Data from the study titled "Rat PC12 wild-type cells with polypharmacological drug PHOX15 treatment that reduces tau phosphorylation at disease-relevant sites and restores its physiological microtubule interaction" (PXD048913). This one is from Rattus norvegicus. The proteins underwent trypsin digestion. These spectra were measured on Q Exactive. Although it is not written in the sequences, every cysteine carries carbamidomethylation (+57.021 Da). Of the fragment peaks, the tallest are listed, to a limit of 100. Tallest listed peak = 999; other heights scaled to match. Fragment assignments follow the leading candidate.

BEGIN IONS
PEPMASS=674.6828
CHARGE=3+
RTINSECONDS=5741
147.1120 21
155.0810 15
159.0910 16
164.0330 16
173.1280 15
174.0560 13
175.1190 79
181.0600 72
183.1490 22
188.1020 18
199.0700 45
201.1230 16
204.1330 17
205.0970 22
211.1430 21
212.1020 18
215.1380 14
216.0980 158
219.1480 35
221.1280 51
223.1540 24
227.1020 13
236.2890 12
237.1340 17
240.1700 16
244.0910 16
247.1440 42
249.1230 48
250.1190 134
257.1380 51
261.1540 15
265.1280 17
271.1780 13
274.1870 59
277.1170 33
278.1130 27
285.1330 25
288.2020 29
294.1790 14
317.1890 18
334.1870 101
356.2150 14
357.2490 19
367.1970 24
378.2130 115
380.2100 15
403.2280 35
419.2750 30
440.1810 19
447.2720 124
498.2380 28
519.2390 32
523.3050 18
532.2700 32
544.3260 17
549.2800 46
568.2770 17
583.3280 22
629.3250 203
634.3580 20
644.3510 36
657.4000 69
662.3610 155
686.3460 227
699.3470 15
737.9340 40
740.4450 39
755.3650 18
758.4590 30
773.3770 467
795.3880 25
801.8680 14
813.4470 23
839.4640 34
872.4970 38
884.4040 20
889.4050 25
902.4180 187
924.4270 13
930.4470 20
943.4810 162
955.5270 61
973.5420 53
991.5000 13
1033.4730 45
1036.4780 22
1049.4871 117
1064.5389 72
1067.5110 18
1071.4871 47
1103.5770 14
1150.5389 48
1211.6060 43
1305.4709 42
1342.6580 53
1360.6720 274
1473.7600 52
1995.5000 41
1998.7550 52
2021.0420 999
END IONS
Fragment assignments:
155.0810: internal GP
175.1190: y1
183.1490: internal LP-28
188.1020: a2
199.0700: b2-17
211.1430: internal LP
215.1380: internal LT
216.0980: b2
221.1280: internal TF-28
227.1020: internal PE
237.1340: internal VH
249.1230: internal TF
274.1870: y2
277.1170: internal FE
334.1870: internal PVH
380.2100: b7^2
403.2280: y3
447.2720: internal PVHL
532.2700: y4
544.3260: internal PVHLP
549.2800: b5
629.3250: y5
644.3510: b6-18
662.3610: b6
686.3460: y6
755.3650: y7-18
773.3770: y7
872.4970: b8
884.4040: y8-18
902.4180: y8
955.5270: b9-18
973.5420: b9
1049.4871: y9
1103.5770: b10-17
1150.5389: y10
1342.6580: y12-18
1360.6720: y12
1473.7600: y13
Rank 1: SQPVHLPLTFESGPEEVR (high)
Modified residues: none
Formula: C90H140N24O29
Precursor mass error: +2.4 ppm
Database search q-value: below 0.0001